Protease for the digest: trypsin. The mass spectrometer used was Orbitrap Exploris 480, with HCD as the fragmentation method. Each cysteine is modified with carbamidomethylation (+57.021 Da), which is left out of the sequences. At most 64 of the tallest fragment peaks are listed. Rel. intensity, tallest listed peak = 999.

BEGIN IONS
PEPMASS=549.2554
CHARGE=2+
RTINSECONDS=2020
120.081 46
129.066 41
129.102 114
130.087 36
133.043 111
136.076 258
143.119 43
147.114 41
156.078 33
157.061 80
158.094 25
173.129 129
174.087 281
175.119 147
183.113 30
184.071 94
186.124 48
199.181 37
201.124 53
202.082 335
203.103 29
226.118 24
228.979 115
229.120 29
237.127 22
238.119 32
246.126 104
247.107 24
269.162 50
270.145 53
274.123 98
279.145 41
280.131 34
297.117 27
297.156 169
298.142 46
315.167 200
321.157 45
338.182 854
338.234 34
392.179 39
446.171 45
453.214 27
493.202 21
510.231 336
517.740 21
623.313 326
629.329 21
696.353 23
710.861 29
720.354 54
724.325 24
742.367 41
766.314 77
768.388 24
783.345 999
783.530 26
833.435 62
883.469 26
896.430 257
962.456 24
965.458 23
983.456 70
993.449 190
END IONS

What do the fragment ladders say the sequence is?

With a charge of 2+, the precursor at m/z 549.2554 amounts to 1096.496 Da as a neutral molecule.

In the y series, reading runs from the C-terminus and begins at water plus a proton (19.018):
y1 175.119: +156.101 = R
y2 338.182: +163.063 = Y
y3 453.214: +115.032 = D
y4 510.231: +57.017 = G
y5 623.313: +113.082 = L/I
y6 783.345: +160.032 = C(+57.02)
y7 896.430: +113.085 = L/I
y8 983.456: +87.026 = S
Mass difference, last y ion to MH+: 114.05 = N

Start at 1.007 (a proton) and follow the b series from the N-terminus:
b2 202.082: +201.075 = a gap, perhaps N + S
b3 315.167: +113.085 = L/I

Peptide matched to the spectrum: NSICIGDYR, computed mass 1096.497 Da. The ladders do not distinguish L from I.

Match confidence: 0.99
Fragment ions: y1 +R at 175.119 | y2 +Y at 338.182 | y3 +D at 453.214 | y4 +G at 510.231 | y5 +I at 623.313 | y6 +C at 783.345 | y6++ at 392.179 | y7 +I at 896.430 | y8 +S at 983.456 | b2 +NS at 202.082 | b3 +I at 315.167 | y1-NH3 at 158.094 | y2-NH3 at 321.157 | y4-NH3 at 493.202 | y4-NH3++ at 247.107 | y6-NH3 at 766.314 | y8-H2O at 965.458 | b2-H2O at 184.071 | b3-H2O at 297.156 | b3-NH3 at 298.142 | a2 at 174.087 | int(SI-CO) at 173.129 | int(SI-H2O) at 183.113 | int(SI) at 201.124 | int(IC-CO) at 246.126 | int(IC) at 274.123 | int(CIGD) at 446.171 | immonium C(cam) at 133.043 | immonium Y at 136.076